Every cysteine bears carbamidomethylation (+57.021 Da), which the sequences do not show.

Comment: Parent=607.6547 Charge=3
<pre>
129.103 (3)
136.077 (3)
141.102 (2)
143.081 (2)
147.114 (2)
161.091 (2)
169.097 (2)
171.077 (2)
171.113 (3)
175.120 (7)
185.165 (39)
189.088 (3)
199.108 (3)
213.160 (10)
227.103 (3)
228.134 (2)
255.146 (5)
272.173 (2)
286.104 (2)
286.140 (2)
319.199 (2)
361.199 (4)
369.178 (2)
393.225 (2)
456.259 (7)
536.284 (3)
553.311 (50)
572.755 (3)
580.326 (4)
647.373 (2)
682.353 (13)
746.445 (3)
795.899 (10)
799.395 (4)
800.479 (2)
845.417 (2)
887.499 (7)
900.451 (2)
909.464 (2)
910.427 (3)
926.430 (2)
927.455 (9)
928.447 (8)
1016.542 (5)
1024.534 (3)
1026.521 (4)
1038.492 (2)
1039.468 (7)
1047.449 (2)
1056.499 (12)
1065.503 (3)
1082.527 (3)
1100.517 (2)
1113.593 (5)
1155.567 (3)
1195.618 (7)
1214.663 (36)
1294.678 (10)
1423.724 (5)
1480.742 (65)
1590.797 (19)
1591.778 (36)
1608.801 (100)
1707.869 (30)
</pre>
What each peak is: y1 = 175.120; a2 = 185.165; int. EP-CO = 199.108; b2 = 213.160; int. EP = 227.103; int. VQ = 228.134; y2-NH3 = 255.146; y2 = 272.173; int. GEV = 286.140; y4 = 456.259; y5-NH3 = 536.284; y5 = 553.311; y6 = 682.353; y14-H2O^2 = 795.899; y8 = 926.430; y9-NH3 = 1065.503; y9 = 1082.527; y10 = 1195.618; y11 = 1294.678; y12 = 1423.724; y13 = 1480.742; y14-H2O = 1590.797; y14-NH3 = 1591.778; y14 = 1608.801; y15 = 1707.869
Peptide: IVQGEVIREDEPPSPR
P(correct): 0.99
Mods: none
Error: -0.3 ppm
Explained intensity: 72%
Bonds covered: 13 of 15
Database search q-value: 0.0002
Source protein: Phage T7 F exclusion suppressor FxsA (SRIMR7_01135, A0ABY3YS98)
Precursor neutral mass: 1819.942 Da
Residues whose order the peaks leave open: E9-D10, P13-S14

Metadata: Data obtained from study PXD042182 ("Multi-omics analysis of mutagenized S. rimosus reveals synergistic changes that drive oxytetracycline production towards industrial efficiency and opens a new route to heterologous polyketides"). The sample was obtained from Streptomyces rimosus subsp. rimosus. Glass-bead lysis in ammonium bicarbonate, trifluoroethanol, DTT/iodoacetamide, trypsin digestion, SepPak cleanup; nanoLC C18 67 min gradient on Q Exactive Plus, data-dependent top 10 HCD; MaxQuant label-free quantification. Peptides were generated by digestion with trypsin. The software merged each recognised isotope cluster into one peak at charge 1.